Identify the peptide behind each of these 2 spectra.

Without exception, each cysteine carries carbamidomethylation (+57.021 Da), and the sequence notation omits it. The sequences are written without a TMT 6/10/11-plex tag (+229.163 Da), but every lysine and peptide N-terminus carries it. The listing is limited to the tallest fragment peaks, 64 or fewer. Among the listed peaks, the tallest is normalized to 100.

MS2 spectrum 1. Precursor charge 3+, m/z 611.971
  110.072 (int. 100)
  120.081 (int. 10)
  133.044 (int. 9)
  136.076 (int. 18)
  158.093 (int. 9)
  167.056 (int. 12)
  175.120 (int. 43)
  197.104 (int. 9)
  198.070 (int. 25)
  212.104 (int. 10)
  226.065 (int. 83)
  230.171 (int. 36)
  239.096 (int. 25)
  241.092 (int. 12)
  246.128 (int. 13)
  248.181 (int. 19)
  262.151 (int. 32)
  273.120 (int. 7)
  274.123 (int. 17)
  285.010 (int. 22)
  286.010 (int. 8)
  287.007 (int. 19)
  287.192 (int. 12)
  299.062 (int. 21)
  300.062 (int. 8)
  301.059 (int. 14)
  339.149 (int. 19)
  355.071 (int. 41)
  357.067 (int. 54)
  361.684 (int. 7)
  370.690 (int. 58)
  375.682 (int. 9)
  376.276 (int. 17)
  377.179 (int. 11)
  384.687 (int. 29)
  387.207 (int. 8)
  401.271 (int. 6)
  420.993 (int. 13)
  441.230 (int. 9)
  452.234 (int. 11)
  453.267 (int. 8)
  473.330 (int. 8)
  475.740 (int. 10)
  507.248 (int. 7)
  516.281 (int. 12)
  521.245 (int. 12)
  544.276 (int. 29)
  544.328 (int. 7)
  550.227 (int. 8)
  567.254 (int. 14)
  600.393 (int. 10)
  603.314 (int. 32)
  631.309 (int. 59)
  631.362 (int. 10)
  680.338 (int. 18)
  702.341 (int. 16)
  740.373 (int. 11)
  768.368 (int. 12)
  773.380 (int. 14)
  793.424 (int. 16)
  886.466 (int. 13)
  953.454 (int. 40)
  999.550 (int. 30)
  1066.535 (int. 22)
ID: GPCSHLCLINYN[Deamidated]R
ID confidence: 85%
Other candidates: GPCSHLCLIN[Deamidated]YNR (15%)
These differ only in where the modification sits.
Elemental formula: C75[13C]4H125N22[15N]O23S2; Theoretical neutral mass: 1832.8865 Da; Bonds covered: 9 of 12
Annotation, taking the likeliest candidate:
  110.072 (int. 100) "immonium H"
  120.081 (int. 10) "?"
  133.044 (int. 9) "immonium C(cam)"
  136.076 (int. 18) "immonium Y"
  158.093 (int. 9) "y1-NH3"
  167.056 (int. 12) "?"
  175.120 (int. 43) "y1"
  197.104 (int. 9) "?"
  198.070 (int. 25) "?"
  212.104 (int. 10) "?"
  226.065 (int. 83) "?"
  230.171 (int. 36) "tag ion"
  239.096 (int. 25) "?"
  241.092 (int. 12) "?"
  246.128 (int. 13) "?"
  248.181 (int. 19) "?"
  262.151 (int. 32) "?"
  273.120 (int. 7) "y2-NH3"
  274.123 (int. 17) "?"
  285.010 (int. 22) "?"
  286.010 (int. 8) "?"
  287.007 (int. 19) "?"
  287.192 (int. 12) "b1"
  299.062 (int. 21) "?"
  300.062 (int. 8) "?"
  301.059 (int. 14) "?"
  339.149 (int. 19) "?"
  355.071 (int. 41) "?"
  357.067 (int. 54) "?"
  361.684 (int. 7) "?"
  370.690 (int. 58) "?"
  375.682 (int. 9) "b5-H2O++"
  376.276 (int. 17) "?"
  377.179 (int. 11) "?"
  384.687 (int. 29) "b5++"
  387.207 (int. 8) "int LCL"
  401.271 (int. 6) "?"
  420.993 (int. 13) "?"
  441.230 (int. 9) "b6++"
  452.234 (int. 11) "?"
  453.267 (int. 8) "?"
  473.330 (int. 8) "?"
  475.740 (int. 10) "?"
  507.248 (int. 7) "?"
  516.281 (int. 12) "a3"
  521.245 (int. 12) "b7++"
  544.276 (int. 29) "b3"
  544.328 (int. 7) "?"
  550.227 (int. 8) "y4-NH3"
  567.254 (int. 14) "y4"
  600.393 (int. 10) "?"
  603.314 (int. 32) "a4"
  631.309 (int. 59) "b4"
  631.362 (int. 10) "?"
  680.338 (int. 18) "y5"
  702.341 (int. 16) "?"
  740.373 (int. 11) "a5"
  768.368 (int. 12) "b5"
  773.380 (int. 14) "?"
  793.424 (int. 16) "y6"
  886.466 (int. 13) "?"
  953.454 (int. 40) "y7"
  999.550 (int. 30) "?"
  1066.535 (int. 22) "y8"

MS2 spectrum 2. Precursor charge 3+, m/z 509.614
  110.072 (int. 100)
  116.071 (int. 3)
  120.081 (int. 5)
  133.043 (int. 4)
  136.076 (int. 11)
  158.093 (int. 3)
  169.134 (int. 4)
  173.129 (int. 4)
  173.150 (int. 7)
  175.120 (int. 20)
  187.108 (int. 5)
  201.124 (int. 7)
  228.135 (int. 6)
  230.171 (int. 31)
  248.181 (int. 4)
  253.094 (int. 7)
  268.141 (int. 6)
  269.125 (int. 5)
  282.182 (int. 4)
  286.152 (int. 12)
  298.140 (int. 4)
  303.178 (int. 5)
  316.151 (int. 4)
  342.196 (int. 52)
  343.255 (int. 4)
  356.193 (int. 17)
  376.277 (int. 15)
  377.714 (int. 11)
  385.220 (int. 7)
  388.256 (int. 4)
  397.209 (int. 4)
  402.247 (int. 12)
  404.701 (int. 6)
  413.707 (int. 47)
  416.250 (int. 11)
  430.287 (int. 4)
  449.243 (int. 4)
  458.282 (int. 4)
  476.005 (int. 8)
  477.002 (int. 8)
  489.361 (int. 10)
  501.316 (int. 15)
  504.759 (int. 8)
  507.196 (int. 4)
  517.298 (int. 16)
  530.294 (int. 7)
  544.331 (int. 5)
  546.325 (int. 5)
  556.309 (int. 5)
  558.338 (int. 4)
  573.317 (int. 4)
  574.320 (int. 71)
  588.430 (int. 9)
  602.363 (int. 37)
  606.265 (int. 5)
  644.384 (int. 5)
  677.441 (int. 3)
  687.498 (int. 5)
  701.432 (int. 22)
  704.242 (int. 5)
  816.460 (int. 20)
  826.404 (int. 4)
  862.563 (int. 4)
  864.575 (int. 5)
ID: WTGHN[Deamidated]VTVVQR
ID confidence: 99%
Elemental formula: C65[13C]4H108N19[15N]O19; Theoretical neutral mass: 1525.8204 Da; Bonds covered: 10 of 10
Annotation:
  110.072 (int. 100) "immonium H"
  116.071 (int. 3) "?"
  120.081 (int. 5) "?"
  133.043 (int. 4) "?"
  136.076 (int. 11) "?"
  158.093 (int. 3) "y1-NH3"
  169.134 (int. 4) "?"
  173.129 (int. 4) "int VT-CO"
  173.150 (int. 7) "?"
  175.120 (int. 20) "y1"
  187.108 (int. 5) "?"
  201.124 (int. 7) "int VT"
  228.135 (int. 6) "int VQ"
  230.171 (int. 31) "tag ion"
  248.181 (int. 4) "?"
  253.094 (int. 7) "int HN[Deamidated]"
  268.141 (int. 6) "?"
  269.125 (int. 5) "?"
  282.182 (int. 4) "?"
  286.152 (int. 12) "y2-NH3"
  298.140 (int. 4) "int N[Deamidated]VT-H2O"
  303.178 (int. 5) "y2"
  316.151 (int. 4) "int N[Deamidated]VT"
  342.196 (int. 52) "?"
  343.255 (int. 4) "?"
  356.193 (int. 17) "b4++"
  376.277 (int. 15) "?"
  377.714 (int. 11) "?"
  385.220 (int. 7) "y3-NH3"
  388.256 (int. 4) "a1"
  397.209 (int. 4) "?"
  402.247 (int. 12) "y3"
  404.701 (int. 6) "b5-H2O++"
  413.707 (int. 47) "b5++"
  416.250 (int. 11) "b1"
  430.287 (int. 4) "?"
  449.243 (int. 4) "?"
  458.282 (int. 4) "?"
  476.005 (int. 8) "?"
  477.002 (int. 8) "?"
  489.361 (int. 10) "?"
  501.316 (int. 15) "y4"
  504.759 (int. 8) "b7-H2O++"
  507.196 (int. 4) "?"
  517.298 (int. 16) "b2"
  530.294 (int. 7) "?"
  544.331 (int. 5) "?"
  546.325 (int. 5) "a3"
  556.309 (int. 5) "?"
  558.338 (int. 4) "?"
  573.317 (int. 4) "?"
  574.320 (int. 71) "b3"
  588.430 (int. 9) "?"
  602.363 (int. 37) "y5"
  606.265 (int. 5) "?"
  644.384 (int. 5) "?"
  677.441 (int. 3) "?"
  687.498 (int. 5) "?"
  701.432 (int. 22) "y6"
  704.242 (int. 5) "?"
  816.460 (int. 20) "y7"
  826.404 (int. 4) "b5"
  862.563 (int. 4) "?"
  864.575 (int. 5) "?"

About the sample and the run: Sample species: Mus musculus. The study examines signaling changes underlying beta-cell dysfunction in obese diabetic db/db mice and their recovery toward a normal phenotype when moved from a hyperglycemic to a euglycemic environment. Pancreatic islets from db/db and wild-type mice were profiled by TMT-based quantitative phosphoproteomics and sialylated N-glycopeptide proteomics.